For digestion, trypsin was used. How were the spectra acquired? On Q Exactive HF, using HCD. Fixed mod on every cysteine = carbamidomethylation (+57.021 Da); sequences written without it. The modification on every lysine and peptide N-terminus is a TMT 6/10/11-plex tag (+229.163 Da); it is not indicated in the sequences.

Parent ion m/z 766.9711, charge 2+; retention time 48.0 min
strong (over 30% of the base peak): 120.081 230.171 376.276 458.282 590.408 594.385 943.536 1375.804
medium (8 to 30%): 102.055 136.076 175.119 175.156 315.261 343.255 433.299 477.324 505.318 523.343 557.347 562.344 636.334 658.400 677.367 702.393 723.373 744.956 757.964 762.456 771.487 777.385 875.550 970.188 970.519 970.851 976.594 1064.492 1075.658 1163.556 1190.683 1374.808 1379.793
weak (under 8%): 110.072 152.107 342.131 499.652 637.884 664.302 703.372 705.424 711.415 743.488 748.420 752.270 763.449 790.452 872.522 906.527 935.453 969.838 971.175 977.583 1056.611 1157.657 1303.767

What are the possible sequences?
LDVTLGDLTK - secure

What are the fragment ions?
  376.276 y1
  477.324 y2
  590.408 y3
  762.456 y5
  875.550 y6
  976.594 y7
  1075.658 y8
  1190.683 y9
  343.255 b1
  458.282 b2
  557.347 b3
  658.400 b4
  771.487 b5
  943.536 b7
  1056.611 b8
  1157.657 b9
  315.261 a1
  743.488 a5
  757.964 p-H2O++
  230.171 cleaved tag

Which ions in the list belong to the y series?
y1, y2, y3, y5, y6, y7, y8 and y9.

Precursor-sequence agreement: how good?
Using the theoretical m/z of 766.9686, one obtains an error of +3.2 ppm.

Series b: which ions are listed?
b1, b2, b3, b4, b5, b7, b8 and b9.

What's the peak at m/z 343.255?
The identity of the m/z 343.255 peak is b1: the first residue (L), charge 1+.